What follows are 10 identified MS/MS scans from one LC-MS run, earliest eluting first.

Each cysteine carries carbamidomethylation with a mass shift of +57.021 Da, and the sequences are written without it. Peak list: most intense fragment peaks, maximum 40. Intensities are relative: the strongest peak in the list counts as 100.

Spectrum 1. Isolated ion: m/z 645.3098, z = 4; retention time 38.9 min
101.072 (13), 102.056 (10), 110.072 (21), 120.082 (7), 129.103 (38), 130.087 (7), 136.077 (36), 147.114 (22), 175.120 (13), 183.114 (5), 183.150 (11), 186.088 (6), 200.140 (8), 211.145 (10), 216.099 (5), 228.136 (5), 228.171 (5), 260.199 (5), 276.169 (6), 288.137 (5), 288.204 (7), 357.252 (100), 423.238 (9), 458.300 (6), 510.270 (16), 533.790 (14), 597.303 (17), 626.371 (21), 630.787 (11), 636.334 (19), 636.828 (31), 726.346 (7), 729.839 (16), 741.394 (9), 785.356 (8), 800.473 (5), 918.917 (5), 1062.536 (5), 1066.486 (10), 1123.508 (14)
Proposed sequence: VKAEQGQYSQPTHGPAGDESSFTR selected as M+1
Probability: 0.99
Also possible: none
Formula: C109H165N33O40; Monoisotopic mass: 2576.1892 Da; Bonds covered: 12 of 23; From protein: Protein SUR7 (SUR7, Q5A4M8); Residues whose order the peaks leave open: V1-K2, A3-Q7, Y8-Q10, P11-T12, P15-D18
Peak annotations:
101.072 13 immonium Q
102.056 10 immonium E
110.072 21 immonium H
120.082 7 immonium F
129.103 38 ?
130.087 7 ?
136.077 36 immonium Y
147.114 22 ?
175.120 13 y1
183.114 5 ?
183.150 11 ?
186.088 6 ?
200.140 8 ?
211.145 10 b2-17
216.099 5 ?
228.136 5 ?
228.171 5 b2
260.199 5 ?
276.169 6 y2
288.137 5 ?
288.204 7 ?
357.252 100 ?
423.238 9 y3
458.300 6 ?
510.270 16 y4
533.790 14 ?
597.303 17 y5
626.371 21 ?
630.787 11 y12^2
636.334 19 ?
636.828 31 ?
726.346 7 y6
729.839 16 y14^2
741.394 9 b7
785.356 8 y15-17^2
800.473 5 ?
918.917 5 y17^2
1062.536 5 ?
1066.486 10 y10
1123.508 14 y11

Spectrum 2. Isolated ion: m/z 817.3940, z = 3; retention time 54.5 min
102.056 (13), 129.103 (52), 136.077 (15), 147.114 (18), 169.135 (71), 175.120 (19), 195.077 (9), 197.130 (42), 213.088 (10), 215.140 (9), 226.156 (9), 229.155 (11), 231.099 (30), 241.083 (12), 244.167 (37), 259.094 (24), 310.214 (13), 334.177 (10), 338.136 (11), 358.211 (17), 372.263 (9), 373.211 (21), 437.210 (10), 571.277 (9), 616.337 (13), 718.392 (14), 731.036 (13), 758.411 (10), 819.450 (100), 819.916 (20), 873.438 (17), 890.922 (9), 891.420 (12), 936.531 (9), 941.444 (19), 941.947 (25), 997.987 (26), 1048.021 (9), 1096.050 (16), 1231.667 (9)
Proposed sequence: EEPVLTGDKTYDEVDQEEKPK selected as M+1
Probability: 0.90
Also possible: none
Formula: C105H165N25O42; Monoisotopic mass: 2448.1544 Da; Bonds covered: 9 of 20; From protein: RRM domain-containing protein (CAALFM_C504470CA, Q5AK88); Residues whose order the peaks leave open: P3-V4, G7-V14, Q16-E18
Peak annotations:
102.056 13 a1
129.103 52 y1-18
136.077 15 immonium Y
147.114 18 y1
169.135 71 ?
175.120 19 ?
195.077 9 ?
197.130 42 ?
213.088 10 ?
215.140 9 ?
226.156 9 y2-18
229.155 11 ?
231.099 30 a2
241.083 12 b2-18
244.167 37 y2
259.094 24 b2
310.214 13 internal PVL
334.177 10 ?
338.136 11 b3-18
358.211 17 ?
372.263 9 y3
373.211 21 ?
437.210 10 b4-18
571.277 9 ?
616.337 13 ?
718.392 14 ?
731.036 13 y19^3
758.411 10 y6
819.450 100 ?
819.916 20 ?
873.438 17 y7
890.922 9 y15^2
891.420 12 y15^2 isotope
936.531 9 ?
941.444 19 y16^2
941.947 25 y16^2 isotope
997.987 26 y17^2
1048.021 9 ?
1096.050 16 y19^2
1231.667 9 ?

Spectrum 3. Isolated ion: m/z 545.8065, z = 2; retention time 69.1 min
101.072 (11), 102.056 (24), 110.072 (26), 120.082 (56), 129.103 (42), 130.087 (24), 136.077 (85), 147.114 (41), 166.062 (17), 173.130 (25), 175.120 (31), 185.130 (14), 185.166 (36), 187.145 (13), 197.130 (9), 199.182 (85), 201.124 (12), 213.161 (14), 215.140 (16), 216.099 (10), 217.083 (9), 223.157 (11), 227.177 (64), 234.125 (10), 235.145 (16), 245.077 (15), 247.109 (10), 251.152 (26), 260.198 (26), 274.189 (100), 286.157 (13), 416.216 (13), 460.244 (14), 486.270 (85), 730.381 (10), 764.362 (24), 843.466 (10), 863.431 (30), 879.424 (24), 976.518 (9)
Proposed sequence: ILVYDPDVR selected as M+1
Probability: 0.99
Also possible: none
Formula: C50H80N12O15; Monoisotopic mass: 1088.5866 Da; Bonds covered: 6 of 8; From protein: Serine/threonine/tyrosine protein kinase (CAALFM_C602190CA, Q59S81); Residues whose order the peaks leave open: Y4-D5, P6-D7
Peak annotations:
101.072 11 ?
102.056 24 ?
110.072 26 ?
120.082 56 ?
129.103 42 ?
130.087 24 ?
136.077 85 immonium Y
147.114 41 ?
166.062 17 ?
173.130 25 ?
175.120 31 y1
185.130 14 ?
185.166 36 internal LV-28
187.145 13 ?
197.130 9 ?
199.182 85 a2
201.124 12 ?
213.161 14 internal LV
215.140 16 ?
216.099 10 ?
217.083 9 ?
223.157 11 ?
227.177 64 b2
234.125 10 ?
235.145 16 ?
245.077 15 ?
247.109 10 ?
251.152 26 ?
260.198 26 ?
274.189 100 y2
286.157 13 ?
416.216 13 ?
460.244 14 ?
486.270 85 y4
730.381 10 ?
764.362 24 y6
843.466 10 ?
863.431 30 y7
879.424 24 ?
976.518 9 y8

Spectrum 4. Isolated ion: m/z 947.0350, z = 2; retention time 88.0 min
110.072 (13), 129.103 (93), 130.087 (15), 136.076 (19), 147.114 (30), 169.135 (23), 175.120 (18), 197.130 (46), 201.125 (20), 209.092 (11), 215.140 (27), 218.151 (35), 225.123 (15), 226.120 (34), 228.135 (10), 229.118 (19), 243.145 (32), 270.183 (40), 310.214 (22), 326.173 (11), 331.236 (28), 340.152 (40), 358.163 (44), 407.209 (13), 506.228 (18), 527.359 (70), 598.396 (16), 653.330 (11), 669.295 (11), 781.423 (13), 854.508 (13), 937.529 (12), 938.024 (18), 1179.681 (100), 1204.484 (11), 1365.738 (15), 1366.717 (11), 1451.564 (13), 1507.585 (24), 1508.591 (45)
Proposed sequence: EIDLNKPLDANAAPVLAK selected as M+1
Probability: 0.90
Also possible: none
Formula: C84H142N22O27; Monoisotopic mass: 1891.0415 Da; Bonds covered: 8 of 17; From protein: Pho86p (PHO86, A0A1D8PI08); Residues whose order the peaks leave open: E1-D3, L4-K6, P7-D9, A10-A12, P14-V15
Peak annotations:
110.072 13 ?
129.103 93 y1-18
130.087 15 y1-17
136.076 19 ?
147.114 30 y1
169.135 23 internal PV-28
175.120 18 ?
197.130 46 internal PV
201.125 20 y2-17
209.092 11 ?
215.140 27 a2
218.151 35 y2
225.123 15 b2-18
226.120 34 ?
228.135 10 internal LN
229.118 19 internal ID
243.145 32 internal NK
270.183 40 ?
310.214 22 internal PVL
326.173 11 internal PLD
331.236 28 y3
340.152 40 b3-18
358.163 44 b3
407.209 13 ?
506.228 18 ?
527.359 70 y5
598.396 16 y6
653.330 11 ?
669.295 11 ?
781.423 13 b15^2
854.508 13 y9
937.529 12 prec-18^2
938.024 18 prec-17^2
1179.681 100 y12
1204.484 11 ?
1365.738 15 ?
1366.717 11 ?
1451.564 13 ?
1507.585 24 ?
1508.591 45 ?

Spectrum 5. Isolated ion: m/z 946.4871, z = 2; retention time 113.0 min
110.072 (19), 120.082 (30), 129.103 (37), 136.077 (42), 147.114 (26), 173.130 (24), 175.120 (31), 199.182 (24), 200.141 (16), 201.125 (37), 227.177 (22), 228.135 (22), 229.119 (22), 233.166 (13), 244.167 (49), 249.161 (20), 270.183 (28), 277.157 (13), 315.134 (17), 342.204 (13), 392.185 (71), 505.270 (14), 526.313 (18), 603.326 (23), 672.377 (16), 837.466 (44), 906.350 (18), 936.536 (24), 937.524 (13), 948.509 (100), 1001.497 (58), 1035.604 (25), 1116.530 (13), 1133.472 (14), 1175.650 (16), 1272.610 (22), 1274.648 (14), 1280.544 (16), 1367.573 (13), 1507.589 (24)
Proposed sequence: LYDLLGVDPSANDQEIK selected as M+2
Probability: 0.90
Also possible: none
Formula: C83H132N20O30; Monoisotopic mass: 1888.9418 Da; Bonds covered: 7 of 16; From protein: Type II HSP40 co-chaperone (SIS1, Q59V92); Residues whose order the peaks leave open: L1-Y2, G6-V7, P9-I16
Peak annotations:
110.072 19 ?
120.082 30 ?
129.103 37 y1-18
136.077 42 immonium Y
147.114 26 y1
173.130 24 ?
175.120 31 ?
199.182 24 ?
200.141 16 ?
201.125 37 ?
227.177 22 ?
228.135 22 ?
229.119 22 ?
233.166 13 ?
244.167 49 ?
249.161 20 a2
270.183 28 internal LGV
277.157 13 b2
315.134 17 ?
342.204 13 internal DLL
392.185 71 b3
505.270 14 b4
526.313 18 ?
603.326 23 ?
672.377 16 ?
837.466 44 ?
906.350 18 ?
936.536 24 ?
937.524 13 ?
948.509 100 ?
1001.497 58 y9
1035.604 25 ?
1116.530 13 y10
1133.472 14 ?
1175.650 16 ?
1272.610 22 y12
1274.648 14 ?
1280.544 16 ?
1367.573 13 ?
1507.589 24 ?

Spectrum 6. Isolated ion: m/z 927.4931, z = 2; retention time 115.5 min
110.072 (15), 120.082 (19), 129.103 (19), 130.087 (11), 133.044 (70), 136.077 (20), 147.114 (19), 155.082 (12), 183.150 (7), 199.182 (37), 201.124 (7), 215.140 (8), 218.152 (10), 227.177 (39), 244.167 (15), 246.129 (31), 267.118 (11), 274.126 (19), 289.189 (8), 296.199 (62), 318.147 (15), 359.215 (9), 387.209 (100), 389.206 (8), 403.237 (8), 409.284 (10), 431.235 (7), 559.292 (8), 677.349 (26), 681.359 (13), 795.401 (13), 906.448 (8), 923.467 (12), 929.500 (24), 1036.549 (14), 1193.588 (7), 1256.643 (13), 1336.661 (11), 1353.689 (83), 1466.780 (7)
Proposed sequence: ILCLPGYLQNGSTFAAK selected as M+1
Probability: 0.99
Also possible: none
Formula: C84H133N21O24S; Monoisotopic mass: 1851.9553 Da; Bonds covered: 11 of 16; From protein: Serine hydrolase (CAALFM_C307700WA, Q5ADX4); Residues whose order the peaks leave open: G6-Y7, G11-F14
Peak annotations:
110.072 15 ?
120.082 19 immonium F
129.103 19 y1-18
130.087 11 y1-17
133.044 70 immonium C(cam)
136.077 20 immonium Y
147.114 19 y1
155.082 12 internal PG
183.150 7 ?
199.182 37 a2
201.124 7 y2-17
215.140 8 ?
218.152 10 y2
227.177 39 b2
244.167 15 ?
246.129 31 internal LC-28
267.118 11 ?
274.126 19 internal LC
289.189 8 y3
296.199 62 ?
318.147 15 internal PGY
359.215 9 a3
387.209 100 b3
389.206 8 ?
403.237 8 ?
409.284 10 ?
431.235 7 internal LPGY
559.292 8 internal PGYLQ
677.349 26 y13^2
681.359 13 y7
795.401 13 y8
906.448 8 ?
923.467 12 y9
929.500 24 ?
1036.549 14 y10
1193.588 7 ?
1256.643 13 y12
1336.661 11 y13-17
1353.689 83 y13
1466.780 7 y14

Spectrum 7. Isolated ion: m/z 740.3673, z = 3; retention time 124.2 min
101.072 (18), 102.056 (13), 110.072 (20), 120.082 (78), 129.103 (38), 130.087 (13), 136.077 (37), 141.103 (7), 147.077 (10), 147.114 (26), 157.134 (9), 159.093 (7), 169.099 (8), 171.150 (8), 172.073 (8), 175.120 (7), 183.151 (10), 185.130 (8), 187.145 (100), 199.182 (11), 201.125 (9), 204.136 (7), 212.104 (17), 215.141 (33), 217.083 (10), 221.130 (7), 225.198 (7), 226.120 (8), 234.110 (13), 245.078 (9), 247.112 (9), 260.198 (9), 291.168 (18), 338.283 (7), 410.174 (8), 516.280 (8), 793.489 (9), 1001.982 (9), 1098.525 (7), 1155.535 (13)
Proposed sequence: TIFTDELNKGPSFDDFVSGK selected as M+2
Probability: 0.90
Also possible: none
Formula: C100H149N23O34; Monoisotopic mass: 2216.0637 Da; Bonds covered: 6 of 19; From protein: Lipoyl synthase, mitochondrial (LAB5, P0CH67); Residues whose order the peaks leave open: T1-I2, F3-K9, P11-V17
Peak annotations:
101.072 18 ?
102.056 13 immonium E
110.072 20 ?
120.082 78 immonium F
129.103 38 y1-18
130.087 13 y1-17
136.077 37 ?
141.103 7 ?
147.077 10 ?
147.114 26 y1
157.134 9 ?
159.093 7 ?
169.099 8 ?
171.150 8 ?
172.073 8 ?
175.120 7 ?
183.151 10 ?
185.130 8 ?
187.145 100 a2
199.182 11 ?
201.125 9 ?
204.136 7 y2
212.104 17 ?
215.141 33 b2
217.083 10 internal TD
221.130 7 ?
225.198 7 ?
226.120 8 ?
234.110 13 ?
245.078 9 internal DE
247.112 9 ?
260.198 9 ?
291.168 18 y3
338.283 7 ?
410.174 8 ?
516.280 8 ?
793.489 9 ?
1001.982 9 y18^2
1098.525 7 y10
1155.535 13 y11

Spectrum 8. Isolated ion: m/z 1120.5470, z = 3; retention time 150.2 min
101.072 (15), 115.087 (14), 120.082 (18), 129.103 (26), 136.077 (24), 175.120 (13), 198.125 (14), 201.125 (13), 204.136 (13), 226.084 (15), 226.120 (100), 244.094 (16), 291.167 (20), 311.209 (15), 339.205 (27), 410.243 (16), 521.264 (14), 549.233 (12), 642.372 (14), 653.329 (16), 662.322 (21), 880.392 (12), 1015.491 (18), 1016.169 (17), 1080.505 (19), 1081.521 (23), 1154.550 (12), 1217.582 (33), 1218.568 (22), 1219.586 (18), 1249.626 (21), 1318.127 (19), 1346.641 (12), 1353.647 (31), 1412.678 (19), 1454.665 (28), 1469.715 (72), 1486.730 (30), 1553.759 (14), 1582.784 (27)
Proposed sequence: ENAPQIAAQQESAYNSAVGLVHSIEETTESGK selected as M+1
Probability: 0.90
Also possible: none
Formula: C141H224N40O55; Monoisotopic mass: 3357.5961 Da; Bonds covered: 12 of 31; From protein: MICOS complex subunit (CAALFM_C105490CA, Q5A2C6); Residues whose order the peaks leave open: E1-N2, A3-I6, A8-Q9, E11-V18, G19-V21, S23-I24, E25-T27, T28-E29, G31-K32
Peak annotations:
101.072 15 immonium Q
115.087 14 ?
120.082 18 ?
129.103 26 y1-18
136.077 24 immonium Y
175.120 13 ?
198.125 14 internal PQ-28
201.125 13 internal SI
204.136 13 y2
226.084 15 b2-18
226.120 100 internal PQ
244.094 16 b2
291.167 20 y3
311.209 15 ?
339.205 27 internal PQI
410.243 16 internal APQI
521.264 14 y5
549.233 12 ?
642.372 14 ?
653.329 16 b6
662.322 21 ?
880.392 12 y8
1015.491 18 ?
1016.169 17 ?
1080.505 19 y10
1081.521 23 y21-17^2
1154.550 12 y22^2
1217.582 33 y11
1218.568 22 y23^2
1219.586 18 ?
1249.626 21 ?
1318.127 19 y25^2
1346.641 12 ?
1353.647 31 y26^2
1412.678 19 y13-17
1454.665 28 ?
1469.715 72 y14-17
1486.730 30 y14
1553.759 14 ?
1582.784 27 ?

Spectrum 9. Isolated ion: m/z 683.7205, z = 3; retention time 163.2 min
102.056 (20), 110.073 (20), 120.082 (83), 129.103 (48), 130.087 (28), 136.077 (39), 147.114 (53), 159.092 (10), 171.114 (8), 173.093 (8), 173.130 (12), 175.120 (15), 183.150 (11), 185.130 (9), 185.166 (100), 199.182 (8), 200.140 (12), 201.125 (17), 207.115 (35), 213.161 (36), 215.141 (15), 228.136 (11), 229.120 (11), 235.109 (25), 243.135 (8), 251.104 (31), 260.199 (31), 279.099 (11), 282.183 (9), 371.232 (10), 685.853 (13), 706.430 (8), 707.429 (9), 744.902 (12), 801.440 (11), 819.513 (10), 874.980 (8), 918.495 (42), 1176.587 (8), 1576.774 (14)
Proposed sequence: LVSFLTDLLRDDGTLELK selected as M+1
Probability: 0.90
Also possible: none
Formula: C92H154N22O30; Monoisotopic mass: 2047.1201 Da; Bonds covered: 6 of 17; From protein: Coatomer subunit gamma (SEC21, A0A1D8PDE3); Residues whose order the peaks leave open: L1-V2, T6-E16
Peak annotations:
102.056 20 immonium E
110.073 20 ?
120.082 83 immonium F
129.103 48 y1-18
130.087 28 y1-17
136.077 39 ?
147.114 53 y1
159.092 10 ?
171.114 8 ?
173.093 8 ?
173.130 12 ?
175.120 15 ?
183.150 11 ?
185.130 9 ?
185.166 100 a2
199.182 8 ?
200.140 12 ?
201.125 17 internal DL-28
207.115 35 internal SF-28
213.161 36 b2
215.141 15 internal LT
228.136 11 ?
229.120 11 internal DL
235.109 25 internal SF
243.135 8 internal LE
251.104 31 ?
260.199 31 y2
279.099 11 ?
282.183 9 b3-18
371.232 10 y3-18
685.853 13 ?
706.430 8 ?
707.429 9 ?
744.902 12 y13^2
801.440 11 y14^2
819.513 10 ?
874.980 8 y15^2
918.495 42 y16^2
1176.587 8 ?
1576.774 14 ?

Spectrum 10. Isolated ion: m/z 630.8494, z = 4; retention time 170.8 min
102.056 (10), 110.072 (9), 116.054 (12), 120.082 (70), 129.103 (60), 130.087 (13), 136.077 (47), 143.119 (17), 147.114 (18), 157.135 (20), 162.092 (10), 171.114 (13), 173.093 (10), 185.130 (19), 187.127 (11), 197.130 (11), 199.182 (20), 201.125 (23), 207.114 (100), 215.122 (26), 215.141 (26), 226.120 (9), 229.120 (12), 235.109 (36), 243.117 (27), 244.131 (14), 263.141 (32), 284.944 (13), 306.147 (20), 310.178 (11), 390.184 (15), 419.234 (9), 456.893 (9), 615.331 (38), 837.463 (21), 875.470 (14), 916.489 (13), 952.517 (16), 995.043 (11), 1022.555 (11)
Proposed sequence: SFALLGVLDSALDKHPGLFEVYK selected as M+1
Probability: 0.90
Also possible: none
Formula: C119H183N27O33; Monoisotopic mass: 2518.3472 Da; Bonds covered: 7 of 22; From protein: Gcn1p (GCN1, A0A1D8PIR2); Residues whose order the peaks leave open: S1-F2, L5-V7, L8-H15, P16-V21
Peak annotations:
102.056 10 immonium E
110.072 9 immonium H
116.054 12 ?
120.082 70 immonium F
129.103 60 y1-18
130.087 13 y1-17
136.077 47 immonium Y
143.119 17 internal LG-28
147.114 18 y1
157.135 20 internal AL-28
162.092 10 ?
171.114 13 internal LG
173.093 10 ?
185.130 19 internal AL
187.127 11 ?
197.130 11 ?
199.182 20 ?
201.125 23 internal LD-28
207.114 100 a2
215.122 26 ?
215.141 26 ?
226.120 9 ?
229.120 12 internal LD
235.109 36 b2
243.117 27 ?
244.131 14 internal DK
263.141 32 internal VY
284.944 13 ?
306.147 20 b3
310.178 11 y2
390.184 15 ?
419.234 9 b4
456.893 9 ?
615.331 38 ?
837.463 21 y7-18
875.470 14 ?
916.489 13 y16^2
952.517 16 y8
995.043 11 ?
1022.555 11 ?

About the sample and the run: Source species: Candida albicans. The sample: material: isolated mitochondria; extract: FASP trypsin digest. The protease used was trypsin. The fragmentation method was HCD, and the measurements were made on LTQ Orbitrap Elite.